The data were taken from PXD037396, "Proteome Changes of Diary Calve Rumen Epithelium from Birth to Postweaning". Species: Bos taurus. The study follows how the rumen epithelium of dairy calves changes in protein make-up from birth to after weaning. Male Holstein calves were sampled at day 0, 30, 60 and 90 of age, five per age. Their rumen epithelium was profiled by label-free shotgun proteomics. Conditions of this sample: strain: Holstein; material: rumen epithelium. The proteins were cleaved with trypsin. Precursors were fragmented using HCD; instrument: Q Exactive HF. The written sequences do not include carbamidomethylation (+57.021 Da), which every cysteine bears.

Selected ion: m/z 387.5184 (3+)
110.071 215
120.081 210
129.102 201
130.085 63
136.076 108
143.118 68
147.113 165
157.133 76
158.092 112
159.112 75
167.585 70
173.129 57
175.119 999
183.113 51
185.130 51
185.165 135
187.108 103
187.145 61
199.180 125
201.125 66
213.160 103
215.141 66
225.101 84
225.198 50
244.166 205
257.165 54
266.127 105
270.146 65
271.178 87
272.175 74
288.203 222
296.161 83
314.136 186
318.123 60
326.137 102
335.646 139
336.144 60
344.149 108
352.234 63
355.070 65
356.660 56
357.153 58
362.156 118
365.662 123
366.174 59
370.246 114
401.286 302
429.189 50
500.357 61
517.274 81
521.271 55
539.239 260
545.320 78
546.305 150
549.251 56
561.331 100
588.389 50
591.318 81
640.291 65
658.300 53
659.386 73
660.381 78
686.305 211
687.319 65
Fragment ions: 175.12 y1, 539.24 y4, 110.07 immonium H, 686.31 y5, 120.08 immonium F, 362.16 b3, 158.09 y1-NH3, 344.15 b3-H2O, 225.10 b2, 318.12 y2-NH3
Proposed sequence: HSHIFGFCR
ID confidence: 0.99
Modified residues: only the fixed ones; Chemical formula: C52H73N17O12S; Theoretical neutral mass: 1159.5345 Da; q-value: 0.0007; Precursor neutral mass: 1159.533 Da; Order not shown by the fragments: H1-S2, G6-C8